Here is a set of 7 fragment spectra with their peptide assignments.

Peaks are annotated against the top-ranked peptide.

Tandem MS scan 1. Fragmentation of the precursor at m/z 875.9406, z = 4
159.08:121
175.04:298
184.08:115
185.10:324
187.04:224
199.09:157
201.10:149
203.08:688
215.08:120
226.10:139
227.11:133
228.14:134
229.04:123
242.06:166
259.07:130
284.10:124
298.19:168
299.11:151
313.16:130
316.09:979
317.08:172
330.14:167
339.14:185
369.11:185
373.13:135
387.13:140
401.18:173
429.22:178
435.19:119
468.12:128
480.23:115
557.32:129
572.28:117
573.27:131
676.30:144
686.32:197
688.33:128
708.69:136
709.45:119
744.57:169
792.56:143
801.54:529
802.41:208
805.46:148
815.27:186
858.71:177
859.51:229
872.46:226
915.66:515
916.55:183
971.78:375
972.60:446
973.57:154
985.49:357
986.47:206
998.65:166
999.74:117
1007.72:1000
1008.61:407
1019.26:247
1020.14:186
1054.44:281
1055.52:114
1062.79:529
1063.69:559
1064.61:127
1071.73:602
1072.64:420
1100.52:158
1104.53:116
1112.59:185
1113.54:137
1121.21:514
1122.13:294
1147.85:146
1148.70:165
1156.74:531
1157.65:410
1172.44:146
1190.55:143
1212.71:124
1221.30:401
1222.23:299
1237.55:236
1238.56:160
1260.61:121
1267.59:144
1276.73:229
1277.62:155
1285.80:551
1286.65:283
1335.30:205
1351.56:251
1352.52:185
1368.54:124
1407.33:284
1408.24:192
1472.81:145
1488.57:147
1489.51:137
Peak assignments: 185.10: y1 +R[Label:13C(6)15N(4)]; 298.19: y2 +L; 435.19: y3 +H; 572.28: y4 +H; 686.32: y5 +N; 872.46: y7 +GE; 985.49: y8 +L; 1100.52: y9 +D; 1237.55: y10 +H; 1351.56: y11 +N; 1488.57: y12 +H; 915.66: y15(2+) +IDL; 971.78: y16(2+) +L; 1007.72: y17(2+) +A; 1071.73: y18(2+) +Q; 1121.21: y19(2+) +V; 1156.74: y20(2+) +A; 1221.30: y21(2+) +E; 1285.80: y22(2+) +E; 1407.33: y25(2+) +GSV; 1472.81: y26(2+) +M; 203.08: b2 +MA; 316.09: b3 +L; 429.22: b4 +I; 557.32: b5 +Q; 688.33: b6 +M; 1260.61: b12; 1172.44: b11-NH3; 175.04: a2; 801.54: y13(2+) or b22(3+); 815.27: y6 or b8-NH3; 986.47: y8 M+1; 1238.56: y10 M+1; 1352.52: y11 M+1; 1489.51: y12 M+1
Best match: MALIQMGSVEEAVQALIDLHNHDLGENHHLR[Label:13C(6)15N(4)] (very strong, 99%)
Taxon: Homo sapiens

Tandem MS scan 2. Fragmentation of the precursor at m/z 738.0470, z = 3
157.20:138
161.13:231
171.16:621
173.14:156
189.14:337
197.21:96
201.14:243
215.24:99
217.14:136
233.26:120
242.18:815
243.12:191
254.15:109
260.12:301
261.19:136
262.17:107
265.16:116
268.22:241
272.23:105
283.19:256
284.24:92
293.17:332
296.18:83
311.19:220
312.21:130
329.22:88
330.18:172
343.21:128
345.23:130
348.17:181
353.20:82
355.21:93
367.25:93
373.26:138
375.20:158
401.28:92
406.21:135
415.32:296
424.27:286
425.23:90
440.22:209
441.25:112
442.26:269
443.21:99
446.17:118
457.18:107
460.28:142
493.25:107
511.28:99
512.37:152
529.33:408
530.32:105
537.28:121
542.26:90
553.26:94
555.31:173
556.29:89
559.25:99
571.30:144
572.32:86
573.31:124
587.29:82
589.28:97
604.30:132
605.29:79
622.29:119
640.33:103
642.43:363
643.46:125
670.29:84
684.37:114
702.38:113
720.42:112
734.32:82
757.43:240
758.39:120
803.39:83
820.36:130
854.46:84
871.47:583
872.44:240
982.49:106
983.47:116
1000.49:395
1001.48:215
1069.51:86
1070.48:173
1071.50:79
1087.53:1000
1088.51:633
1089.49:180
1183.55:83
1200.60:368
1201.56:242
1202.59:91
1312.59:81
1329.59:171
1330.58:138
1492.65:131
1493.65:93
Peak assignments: 268.22: y2 +IK[Label:13C(6)15N(2)]; 415.32: y3 +F; 529.33: y4 +N; 265.16: y4(2+); 642.43: y5 +L; 757.43: y6 +D; 871.47: y7 +N; 1000.49: y8 +E; 1087.53: y9 +S; 1200.60: y10 +L; 1329.59: y11 +E; 1492.65: y12 +Y; 820.36: y13(2+) +F; 189.14: b2 +ST; 260.12: b3 +A; 373.26: b4 +I; 460.28: b5 +S; 573.31: b6 +L; 720.42: b7 +F; 511.28: y4-H2O; 854.46: y7-NH3; 982.49: y8-H2O; 983.47: y8-NH3; 171.16: b2-H2O; 242.18: b3-H2O; 355.21: b4-H2O; 555.31: b6-H2O; 702.38: b7-H2O; 161.13: a2; 345.23: a4; 442.26: b5-H2O or b8(2+); 530.32: y4 M+1; 643.46: y5 M+1; 758.39: y6 M+1; 872.44: y7 M+1; 1001.48: y8 M+1; 1088.51: y9 M+1; 1201.56: y10 M+1; 1330.58: y11 M+1; 1493.65: y12 M+1
Best match: STAISLFYELSENDLNFIK[Label:13C(6)15N(2)] (very strong, 99%)
Taxon: Homo sapiens

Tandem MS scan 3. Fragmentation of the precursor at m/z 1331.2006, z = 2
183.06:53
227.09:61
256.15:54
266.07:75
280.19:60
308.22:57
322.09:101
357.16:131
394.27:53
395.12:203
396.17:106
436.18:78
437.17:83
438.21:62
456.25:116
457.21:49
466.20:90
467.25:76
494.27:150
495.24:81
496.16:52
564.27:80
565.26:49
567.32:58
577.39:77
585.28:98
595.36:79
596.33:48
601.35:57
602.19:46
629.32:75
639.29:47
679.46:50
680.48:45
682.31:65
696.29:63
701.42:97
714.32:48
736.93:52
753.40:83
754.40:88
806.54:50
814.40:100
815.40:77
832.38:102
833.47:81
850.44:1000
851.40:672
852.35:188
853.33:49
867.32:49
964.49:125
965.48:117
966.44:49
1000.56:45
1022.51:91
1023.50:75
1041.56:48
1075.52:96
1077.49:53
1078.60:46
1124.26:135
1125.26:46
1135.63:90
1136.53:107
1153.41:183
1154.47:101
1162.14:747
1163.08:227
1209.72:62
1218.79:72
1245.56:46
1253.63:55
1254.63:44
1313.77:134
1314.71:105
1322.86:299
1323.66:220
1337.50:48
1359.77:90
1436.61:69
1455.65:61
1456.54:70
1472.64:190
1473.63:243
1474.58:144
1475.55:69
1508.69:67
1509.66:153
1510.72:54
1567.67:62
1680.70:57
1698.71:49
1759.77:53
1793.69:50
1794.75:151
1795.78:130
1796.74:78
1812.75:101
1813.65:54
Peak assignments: 256.15: y2 +TK[Label:13C(6)15N(2)]; 357.16: y3 +T; 456.25: y4 +V; 585.28: y5 +E; 753.40: y7 +PA; 850.44: y8 +P; 964.49: y9 +N; 1077.49: y10 +L; 1508.69: y13 +WNM; 227.09: b2 +EP; 437.17: b4 +LP; 567.32: y5-H2O; 639.29: y6-NH3; 832.38: y8-H2O; 322.09: b3-H2O; 629.32: b6-H2O; 1022.51: b9-H2O; 1135.63: b10-H2O; 1136.53: b10-NH3; 1436.61: b12-NH3; 1567.67: b13-NH3; 457.21: y4 M+1; 851.40: y8 M+1
Best match: EPLPPIQQHIWNMLNPPAEVTTK[Label:13C(6)15N(2)] (very strong, 99%)
Taxon: Homo sapiens

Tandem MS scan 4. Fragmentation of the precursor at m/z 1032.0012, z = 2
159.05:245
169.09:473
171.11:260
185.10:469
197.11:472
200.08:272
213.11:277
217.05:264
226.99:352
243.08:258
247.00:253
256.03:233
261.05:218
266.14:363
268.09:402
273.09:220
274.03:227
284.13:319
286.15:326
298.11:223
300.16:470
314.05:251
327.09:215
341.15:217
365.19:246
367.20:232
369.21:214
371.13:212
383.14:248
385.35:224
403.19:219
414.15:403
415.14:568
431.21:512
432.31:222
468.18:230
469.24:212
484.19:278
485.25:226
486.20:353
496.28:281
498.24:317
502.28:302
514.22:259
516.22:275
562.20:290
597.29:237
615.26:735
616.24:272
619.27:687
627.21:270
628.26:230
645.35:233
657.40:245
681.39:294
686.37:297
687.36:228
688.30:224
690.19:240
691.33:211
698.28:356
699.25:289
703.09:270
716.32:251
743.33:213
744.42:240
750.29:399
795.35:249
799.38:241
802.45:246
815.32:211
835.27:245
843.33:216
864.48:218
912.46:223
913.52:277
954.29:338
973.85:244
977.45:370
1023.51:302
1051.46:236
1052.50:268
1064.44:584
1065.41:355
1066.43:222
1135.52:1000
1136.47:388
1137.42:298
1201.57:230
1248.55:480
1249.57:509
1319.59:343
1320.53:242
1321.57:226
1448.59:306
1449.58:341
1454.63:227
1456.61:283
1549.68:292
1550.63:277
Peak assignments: 431.21: y3 +FEK[Label:13C(6)15N(2)]; 562.20: y4 +M; 619.27: y5 +G; 750.29: y6 +M; 977.45: y8 +NL; 1064.44: y9 +S; 1135.52: y10 +A; 1248.55: y11 +L; 1319.59: y12 +A; 1448.59: y13 +E; 1549.68: y14 +T; 197.11: b2 +VP; 514.22: b5 +STE; 615.26: b6 +T; 744.42: b7 +E; 815.32: b8 +A; 266.14: b3-H2O; 367.20: b4-H2O; 496.28: b5-H2O; 597.29: b6-H2O; 169.09: a2; 486.20: a5; 716.32: a7; 284.13: y2 or b3; 616.24: b6 M+1; 1065.41: y9 M+1; 1136.47: y10 M+1; 1320.53: y12 M+1; 1449.58: y13 M+1; 1550.63: y14 M+1
Best match: VPSTETEALASNLMGMFEK[Label:13C(6)15N(2)] (very strong, 99%)
Taxon: Homo sapiens

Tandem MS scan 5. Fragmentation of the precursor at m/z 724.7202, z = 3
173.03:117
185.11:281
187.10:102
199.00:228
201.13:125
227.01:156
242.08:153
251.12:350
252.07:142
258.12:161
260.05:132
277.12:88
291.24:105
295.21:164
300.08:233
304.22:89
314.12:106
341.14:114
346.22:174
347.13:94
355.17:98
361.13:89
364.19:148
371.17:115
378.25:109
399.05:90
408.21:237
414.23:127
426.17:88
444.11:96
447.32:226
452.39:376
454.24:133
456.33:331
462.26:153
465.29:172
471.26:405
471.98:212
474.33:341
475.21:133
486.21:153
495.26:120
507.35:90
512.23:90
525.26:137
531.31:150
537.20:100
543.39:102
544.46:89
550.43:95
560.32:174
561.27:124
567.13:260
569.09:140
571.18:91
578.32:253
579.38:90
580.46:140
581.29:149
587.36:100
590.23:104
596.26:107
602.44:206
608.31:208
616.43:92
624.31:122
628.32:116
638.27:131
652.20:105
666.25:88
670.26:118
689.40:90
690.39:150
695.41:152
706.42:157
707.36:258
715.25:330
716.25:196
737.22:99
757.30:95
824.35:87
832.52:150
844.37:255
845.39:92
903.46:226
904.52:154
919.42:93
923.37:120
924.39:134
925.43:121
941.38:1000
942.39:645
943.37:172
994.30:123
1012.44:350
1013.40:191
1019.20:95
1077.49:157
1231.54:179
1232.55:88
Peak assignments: 355.17: y3 +TVK[Label:13C(6)15N(2)]; 456.33: y4 +T; 571.18: y5 +D; 628.32: y6 +G; 715.25: y7 +S; 844.37: y8 +E; 941.38: y9 +P; 471.26: y9(2+); 1012.44: y10 +A; 495.26: b5; 608.31: b6 +L; 695.41: b7 +S; 531.31: b10(2+) +K[Label:13C(6)15N(2)]DD; 1231.54: b12 +VA; 616.43: b12(2+); 924.39: y9-NH3; 923.37: y9-H2O or y18-H2O(2+); 716.25: y7 M+1; 845.39: y8 M+1; 942.39: y9 M+1; 1013.40: y10 M+1; 1232.55: b12 M+1
Best match: K[Label:13C(6)15N(2)]TASVLSK[Label:13C(6)15N(2)]DDVAPESGDTTVK[Label:13C(6)15N(2)] (very strong, 99%)
Taxon: Homo sapiens

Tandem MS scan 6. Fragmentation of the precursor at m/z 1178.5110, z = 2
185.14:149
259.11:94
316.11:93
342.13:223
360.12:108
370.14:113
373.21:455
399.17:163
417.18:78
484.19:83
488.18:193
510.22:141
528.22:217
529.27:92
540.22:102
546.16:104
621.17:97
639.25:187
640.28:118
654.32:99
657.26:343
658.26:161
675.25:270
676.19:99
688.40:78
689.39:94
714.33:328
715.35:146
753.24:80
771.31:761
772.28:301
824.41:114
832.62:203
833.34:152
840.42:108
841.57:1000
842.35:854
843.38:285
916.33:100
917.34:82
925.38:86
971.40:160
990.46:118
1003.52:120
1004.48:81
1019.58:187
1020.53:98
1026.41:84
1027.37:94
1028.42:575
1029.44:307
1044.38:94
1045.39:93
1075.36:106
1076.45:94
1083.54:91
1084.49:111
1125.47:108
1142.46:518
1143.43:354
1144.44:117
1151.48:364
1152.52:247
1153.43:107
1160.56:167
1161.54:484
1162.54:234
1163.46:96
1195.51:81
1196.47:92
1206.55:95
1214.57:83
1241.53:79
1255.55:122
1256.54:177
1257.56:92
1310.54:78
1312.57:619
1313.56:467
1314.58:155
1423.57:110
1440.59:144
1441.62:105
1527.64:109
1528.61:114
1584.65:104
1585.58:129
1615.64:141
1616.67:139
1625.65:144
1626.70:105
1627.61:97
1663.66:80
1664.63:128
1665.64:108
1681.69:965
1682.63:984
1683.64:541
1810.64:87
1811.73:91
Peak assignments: 185.14: y1 +R[Label:13C(6)15N(4)]; 373.21: y3 +ST; 488.18: y4 +D; 714.33: y6 +PE; 771.31: y7 +G; 971.40: y9 +EA; 1028.42: y10 +G; 1142.46: y11 +N; 1255.55: y12 +L; 1312.57: y13 +G; 1440.59: y14 +Q; 1527.64: y15 +S; 1584.65: y16 +G; 1681.69: y17 +P; 841.57: y17(2+); 1810.64: y18 +E; 259.11: b4; 360.12: b5 +T; 417.18: b6 +G; 546.16: b7 +E; 675.25: b8 +E; 916.33: b11 +PGS; 1044.38: b12 +Q; 1214.57: b14 +GL; 1585.58: b18; 753.24: y7-H2O; 1125.47: y11-NH3; 1423.57: y14-NH3; 342.13: b5-H2O; 399.17: b6-H2O; 528.22: b7-H2O; 1026.41: b12-H2O; 1027.37: b12-NH3; 1196.47: b14-H2O; 1310.54: b15-H2O; 1625.65: b19-NH3; 657.26: b8-H2O or y13(2+); 529.27: b7-H2O M+1; 676.19: b8 M+1; 715.35: y6 M+1; 1029.44: y10 M+1; 1143.43: y11 M+1; 1313.56: y13 M+1; 1441.62: y14 M+1; 1528.61: y15 M+1; 1626.70: b19-NH3 M+1; 1682.63: y17 M+1; 1811.73: y18 M+1
Best match: SGGGTGEEPGSQGLNGEAGPEDSTR[Label:13C(6)15N(4)] (very strong, 99%)
Taxon: Homo sapiens

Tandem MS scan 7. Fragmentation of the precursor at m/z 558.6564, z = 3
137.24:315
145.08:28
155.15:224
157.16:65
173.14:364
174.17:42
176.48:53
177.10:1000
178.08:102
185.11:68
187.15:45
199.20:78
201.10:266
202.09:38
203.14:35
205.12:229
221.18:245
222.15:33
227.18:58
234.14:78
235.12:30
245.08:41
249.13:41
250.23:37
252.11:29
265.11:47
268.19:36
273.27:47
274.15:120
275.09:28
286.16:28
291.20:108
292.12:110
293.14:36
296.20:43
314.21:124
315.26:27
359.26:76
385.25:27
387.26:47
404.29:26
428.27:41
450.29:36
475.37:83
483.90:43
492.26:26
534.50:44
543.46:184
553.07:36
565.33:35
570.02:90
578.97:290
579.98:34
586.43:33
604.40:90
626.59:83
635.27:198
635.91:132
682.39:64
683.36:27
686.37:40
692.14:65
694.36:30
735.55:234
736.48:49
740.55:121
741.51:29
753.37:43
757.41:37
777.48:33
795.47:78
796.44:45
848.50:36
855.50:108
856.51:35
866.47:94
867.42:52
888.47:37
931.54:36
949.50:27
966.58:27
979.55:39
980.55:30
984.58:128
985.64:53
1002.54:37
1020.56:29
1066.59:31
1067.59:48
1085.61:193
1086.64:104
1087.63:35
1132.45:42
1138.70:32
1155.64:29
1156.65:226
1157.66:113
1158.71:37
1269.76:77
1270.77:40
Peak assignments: 155.15: y1 +K[Label:13C(6)15N(2)]; 291.20: y2 +K[Label:13C(6)15N(2)]; 404.29: y3 +L; 475.37: y4 +A; 604.40: y5 +E; 740.55: y6 +K[Label:13C(6)15N(2)]; 855.50: y7 +D; 428.27: y7(2+); 984.58: y8 +E; 1085.61: y9 +T; 543.46: y9(2+); 1156.65: y10 +A; 578.97: y10(2+); 1269.76: y11 +L; 635.27: y11(2+); 735.55: y13(2+) +SL; 205.12: b2 +GF; 292.12: b3 +S; 570.02: y10-H2O(2+); 177.10: a2; 274.15: b3-H2O or y2-NH3; 741.51: y6 M+1; 856.51: y7 M+1; 985.64: y8 M+1; 1086.64: y9 M+1; 1157.66: y10 M+1
Best match: GFSLLATEDK[Label:13C(6)15N(2)]EALK[Label:13C(6)15N(2)]K[Label:13C(6)15N(2)] (very strong, 99%)
Taxon: Homo sapiens

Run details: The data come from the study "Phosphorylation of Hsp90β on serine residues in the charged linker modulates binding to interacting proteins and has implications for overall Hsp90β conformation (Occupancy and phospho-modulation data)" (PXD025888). The biological material was derived from Homo sapiens. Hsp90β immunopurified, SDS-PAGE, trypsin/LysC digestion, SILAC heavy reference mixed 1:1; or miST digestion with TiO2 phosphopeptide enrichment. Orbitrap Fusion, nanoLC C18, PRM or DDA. For these measurements the instrument was Orbitrap Fusion. Expect fragment mass errors of up to 0.5 m/z.